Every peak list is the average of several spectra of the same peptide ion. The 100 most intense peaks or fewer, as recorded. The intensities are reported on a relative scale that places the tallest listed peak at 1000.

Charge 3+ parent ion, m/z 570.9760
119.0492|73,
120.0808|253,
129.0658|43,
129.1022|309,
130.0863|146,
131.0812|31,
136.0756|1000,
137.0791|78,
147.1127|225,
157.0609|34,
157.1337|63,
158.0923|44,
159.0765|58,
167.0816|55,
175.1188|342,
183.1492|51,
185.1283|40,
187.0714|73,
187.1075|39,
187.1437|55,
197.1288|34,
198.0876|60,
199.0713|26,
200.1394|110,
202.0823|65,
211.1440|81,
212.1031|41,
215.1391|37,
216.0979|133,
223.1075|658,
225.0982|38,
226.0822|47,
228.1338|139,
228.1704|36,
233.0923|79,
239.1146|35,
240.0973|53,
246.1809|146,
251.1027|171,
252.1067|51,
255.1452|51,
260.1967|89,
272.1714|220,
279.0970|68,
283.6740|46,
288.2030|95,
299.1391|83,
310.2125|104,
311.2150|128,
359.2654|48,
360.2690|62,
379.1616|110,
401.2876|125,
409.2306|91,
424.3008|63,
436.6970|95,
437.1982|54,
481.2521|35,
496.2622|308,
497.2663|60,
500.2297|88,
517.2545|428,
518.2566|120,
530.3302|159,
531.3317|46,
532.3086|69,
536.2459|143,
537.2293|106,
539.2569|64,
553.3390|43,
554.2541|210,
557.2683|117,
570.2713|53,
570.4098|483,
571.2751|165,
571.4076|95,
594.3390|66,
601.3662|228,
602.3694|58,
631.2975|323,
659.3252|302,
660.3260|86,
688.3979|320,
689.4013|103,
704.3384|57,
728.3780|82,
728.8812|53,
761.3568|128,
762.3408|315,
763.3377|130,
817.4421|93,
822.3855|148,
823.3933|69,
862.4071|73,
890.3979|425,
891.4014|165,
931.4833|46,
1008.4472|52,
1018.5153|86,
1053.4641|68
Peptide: KNHTIVSNESAEIIR [99%]
Monoisotopic mass: 1709.9060 Da; Cleavages seen: 11 of 14; Protein match: Glutathionyl-hydroquinone reductase YqjG (yqjG, P42620); Organism: Escherichia coli; Order not fixed by the main ion series: K1-T4
Identified fragments: 175.1188 [y1], 688.3979 [y6], 601.3662 [y5], 530.3302 [y4], 401.2876 [y3], 689.4013 [y6 isotope], 288.2030 [y2], 817.4421 [y7], 1018.5153 [y9], 594.3390 [b5], 602.3694 [y5 isotope], 531.3317 [y4 isotope], 931.4833 [y8], 158.0923 [y1-NH3], 481.2521 [b4]

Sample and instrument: The sample was taken from Escherichia coli. These are HCD spectra.